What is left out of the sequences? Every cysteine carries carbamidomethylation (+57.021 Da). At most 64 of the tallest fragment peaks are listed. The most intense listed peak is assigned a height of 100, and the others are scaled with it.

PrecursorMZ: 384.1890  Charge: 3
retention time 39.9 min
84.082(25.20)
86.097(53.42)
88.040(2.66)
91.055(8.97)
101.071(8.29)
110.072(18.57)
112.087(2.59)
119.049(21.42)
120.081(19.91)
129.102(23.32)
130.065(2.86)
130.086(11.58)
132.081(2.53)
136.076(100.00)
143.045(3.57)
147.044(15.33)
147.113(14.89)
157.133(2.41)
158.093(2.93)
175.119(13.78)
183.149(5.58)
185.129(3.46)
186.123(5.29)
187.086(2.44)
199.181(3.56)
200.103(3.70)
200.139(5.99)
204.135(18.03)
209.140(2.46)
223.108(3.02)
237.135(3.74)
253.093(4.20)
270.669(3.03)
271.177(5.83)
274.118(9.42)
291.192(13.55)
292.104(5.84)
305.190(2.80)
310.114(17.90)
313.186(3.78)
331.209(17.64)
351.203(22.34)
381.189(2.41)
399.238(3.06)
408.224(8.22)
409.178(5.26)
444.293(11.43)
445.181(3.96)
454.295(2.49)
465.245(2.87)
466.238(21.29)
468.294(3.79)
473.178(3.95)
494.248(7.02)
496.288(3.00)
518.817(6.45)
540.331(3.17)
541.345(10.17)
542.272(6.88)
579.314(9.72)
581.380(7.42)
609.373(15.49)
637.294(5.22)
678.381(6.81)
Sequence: YGDHVLDFGK
P(correct): 0.99
PTMs: none; Precursor error: -0.3 ppm; Explained intensity: 58%; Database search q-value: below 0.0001; Protein: Lysine--tRNA ligase (lysS, Q1D380); Location: 319-328; Protein's organism: Myxococcus xanthus; Order not shown by the fragments: G2-D3, L6-D7
Marked peaks: 136.076: immonium Y | 86.097: immonium L/I | 84.082: immonium K-NH3 | 129.102: y1-H2O | 351.203: y3 | 120.081: immonium F | 110.072: immonium H | 204.135: y2 | 310.114: internal-GDH | 147.113: y1 | 130.086: y1-NH3 | 579.314: y5 | 408.224: y7^2 | 494.248: y9^2 | 678.381: y6 | 186.123: y2-H2O | 253.093: internal-DH | 445.181: a4 | 473.178: b4 | 237.135: internal-HV | 465.245: internal-DHVL | 88.040: immonium D | 209.140: internal-HV-CO
Probably mixed in: IERPLPLGVR, 3+, precursor 383.91. Ions: 175.119: y1 | 331.209: y3 | 399.238: b3 | 444.293: y4 | 496.288: b4 | 541.345: y5 | 609.373: b5

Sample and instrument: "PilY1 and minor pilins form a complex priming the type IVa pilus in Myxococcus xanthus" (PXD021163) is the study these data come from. The sample was prepared from Myxococcus xanthus DK 1622. Conditions of this sample: strain: DK1622 derivative. The proteins had been digested by trypsin. Recorded on Q Exactive.